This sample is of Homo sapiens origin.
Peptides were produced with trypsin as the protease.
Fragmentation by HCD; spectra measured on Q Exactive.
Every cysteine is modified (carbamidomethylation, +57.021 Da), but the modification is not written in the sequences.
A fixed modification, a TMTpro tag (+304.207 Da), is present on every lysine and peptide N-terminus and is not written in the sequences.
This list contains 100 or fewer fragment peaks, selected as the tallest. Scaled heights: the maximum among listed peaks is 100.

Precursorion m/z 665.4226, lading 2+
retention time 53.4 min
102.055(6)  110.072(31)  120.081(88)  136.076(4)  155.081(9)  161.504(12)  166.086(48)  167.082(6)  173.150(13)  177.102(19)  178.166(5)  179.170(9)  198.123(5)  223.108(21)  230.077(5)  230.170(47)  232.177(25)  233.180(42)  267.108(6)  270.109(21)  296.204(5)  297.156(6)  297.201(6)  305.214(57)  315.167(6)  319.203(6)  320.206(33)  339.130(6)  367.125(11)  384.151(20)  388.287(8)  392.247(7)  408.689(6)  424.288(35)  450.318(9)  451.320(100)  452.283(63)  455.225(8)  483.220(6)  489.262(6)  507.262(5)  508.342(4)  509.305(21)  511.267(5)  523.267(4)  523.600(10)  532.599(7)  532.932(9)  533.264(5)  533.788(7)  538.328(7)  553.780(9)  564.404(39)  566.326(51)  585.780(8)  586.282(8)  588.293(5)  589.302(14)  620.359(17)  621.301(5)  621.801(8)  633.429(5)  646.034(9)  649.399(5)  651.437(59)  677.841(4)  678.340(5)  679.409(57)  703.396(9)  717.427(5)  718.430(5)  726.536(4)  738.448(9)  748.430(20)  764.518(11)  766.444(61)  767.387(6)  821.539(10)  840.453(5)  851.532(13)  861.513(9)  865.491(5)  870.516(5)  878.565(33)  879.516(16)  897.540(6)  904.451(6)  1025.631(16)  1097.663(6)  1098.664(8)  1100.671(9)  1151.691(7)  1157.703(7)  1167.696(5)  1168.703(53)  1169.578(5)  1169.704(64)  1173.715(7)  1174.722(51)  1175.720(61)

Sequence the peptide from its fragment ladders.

A precursor at m/z 665.4226 with charge 2+ means a neutral mass of 1328.831 Da.

y ions read from the C-terminal end; the starting point is water plus a proton (19.018):
y1 451.320: +432.302 = K(+304.21)
y2 564.404: +113.084 = L/I
y3 651.437: +87.033 = S
y4 764.518: +113.081 = L/I
y5 821.539: +57.021 = G
y6 878.565: +57.026 = G
MH+ - last y ion: 451.27 = F with the terminal +304.21

b series | from N-terminus | start H+ (1.007):
b1 452.283: +451.276 = F with the terminal +304.21
b2 509.305: +57.022 = G
b3 566.326: +57.021 = G
b4 679.409: +113.083 = L/I
b5 766.444: +87.035 = S
From the final b ion to the whole peptide (MH+ minus water): 545.38 = a gap that could be K(+304.21) + L/I

The sequence assigned to this spectrum is FGGLSIK, and its computed mass is 1328.831 Da. Caveat: nothing in these steps tells L from I.

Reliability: 99%
Ion assignments: y1 at 451.32 | Imm-F at 120.08 | b1 at 452.28 | b5 at 766.44 | y3 at 651.44 | cleaved tag at 305.21 | b4 at 679.41 | b3 at 566.33 | y2 at 564.40 | a1 at 424.29 | y6 at 878.57 | b2 at 509.31 | b5-H2O at 748.43 | y4 at 764.52 | y5 at 821.54 | a5 at 738.45 | b6-H2O at 861.51 | a3 at 538.33 | GGLS internal at 315.17 | y3-H2O at 633.43